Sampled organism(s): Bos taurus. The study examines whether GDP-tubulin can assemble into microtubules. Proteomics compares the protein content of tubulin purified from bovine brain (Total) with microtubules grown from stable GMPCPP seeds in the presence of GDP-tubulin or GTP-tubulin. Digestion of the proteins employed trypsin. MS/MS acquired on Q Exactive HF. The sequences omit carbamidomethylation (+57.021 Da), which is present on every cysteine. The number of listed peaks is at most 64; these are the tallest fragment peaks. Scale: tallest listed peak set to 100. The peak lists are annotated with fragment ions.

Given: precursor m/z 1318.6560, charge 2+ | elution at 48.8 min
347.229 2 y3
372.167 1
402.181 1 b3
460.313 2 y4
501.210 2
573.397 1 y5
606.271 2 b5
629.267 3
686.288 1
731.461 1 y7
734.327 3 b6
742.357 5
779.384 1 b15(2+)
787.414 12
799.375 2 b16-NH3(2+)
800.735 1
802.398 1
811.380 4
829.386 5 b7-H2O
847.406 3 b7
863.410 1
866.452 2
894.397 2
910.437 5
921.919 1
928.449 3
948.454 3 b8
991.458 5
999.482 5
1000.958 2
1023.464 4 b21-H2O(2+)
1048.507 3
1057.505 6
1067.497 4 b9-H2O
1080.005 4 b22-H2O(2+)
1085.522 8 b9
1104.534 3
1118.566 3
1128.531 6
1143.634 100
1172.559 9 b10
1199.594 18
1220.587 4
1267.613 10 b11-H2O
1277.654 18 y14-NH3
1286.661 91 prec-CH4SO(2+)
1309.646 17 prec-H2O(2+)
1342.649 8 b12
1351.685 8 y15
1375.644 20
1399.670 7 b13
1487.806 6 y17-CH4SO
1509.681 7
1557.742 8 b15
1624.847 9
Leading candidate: CLQGFQLTHSLGGGTGSGM[Oxidation]GTLLISK, secure
Elemental formula: C112H186N32O37S2 | Share of listed intensity explained: 49% | Backbone bonds with an ion: 15 of 25 | Precursor neutral mass: 2635.297 Da | Specificity: one end was not made by the enzyme | Order not shown by the fragments: C1-Q3, G4-F5, G14-T15, G16-M19, G20-T21, I24-K26